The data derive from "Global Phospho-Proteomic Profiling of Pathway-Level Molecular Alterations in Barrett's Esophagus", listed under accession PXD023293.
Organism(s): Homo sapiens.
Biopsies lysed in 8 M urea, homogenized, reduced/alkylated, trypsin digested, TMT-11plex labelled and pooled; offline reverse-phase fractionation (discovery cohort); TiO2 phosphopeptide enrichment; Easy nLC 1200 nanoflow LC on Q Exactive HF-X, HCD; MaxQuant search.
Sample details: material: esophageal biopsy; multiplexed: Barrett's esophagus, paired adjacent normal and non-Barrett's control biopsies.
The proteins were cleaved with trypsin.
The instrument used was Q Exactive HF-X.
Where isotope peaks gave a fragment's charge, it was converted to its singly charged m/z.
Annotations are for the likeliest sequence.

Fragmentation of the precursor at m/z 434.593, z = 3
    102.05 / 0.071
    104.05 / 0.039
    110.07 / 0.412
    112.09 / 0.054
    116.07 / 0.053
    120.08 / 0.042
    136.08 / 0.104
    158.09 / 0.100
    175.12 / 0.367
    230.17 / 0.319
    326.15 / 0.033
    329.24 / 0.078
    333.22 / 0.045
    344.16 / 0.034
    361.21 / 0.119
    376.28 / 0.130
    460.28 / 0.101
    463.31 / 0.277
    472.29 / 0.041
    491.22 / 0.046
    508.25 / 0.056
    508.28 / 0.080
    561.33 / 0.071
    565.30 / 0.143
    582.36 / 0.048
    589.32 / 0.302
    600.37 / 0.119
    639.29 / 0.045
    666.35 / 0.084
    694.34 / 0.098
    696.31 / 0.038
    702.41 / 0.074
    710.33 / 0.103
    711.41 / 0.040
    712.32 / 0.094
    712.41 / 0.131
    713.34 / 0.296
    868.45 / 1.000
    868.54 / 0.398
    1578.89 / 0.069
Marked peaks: 102.05 is imm(E), 104.05 is imm(M), 110.07 is imm(H), 230.17 is tag ion, 329.24 is b1, 376.28 is y1, 460.28 is b2, 463.31 is y2, 561.33 is a3, 582.36 is y3-H2O, 589.32 is b3, 600.37 is y3, 702.41 is b4
Top candidate: (+229.16)-VMEIHSK(+229.16) (secure, 99%)
Bond coverage: 6 of 6; Protein: Histone deacetylase 4 (HDAC4, P56524); Residues: 1020-1026; Protein's organism: Homo sapiens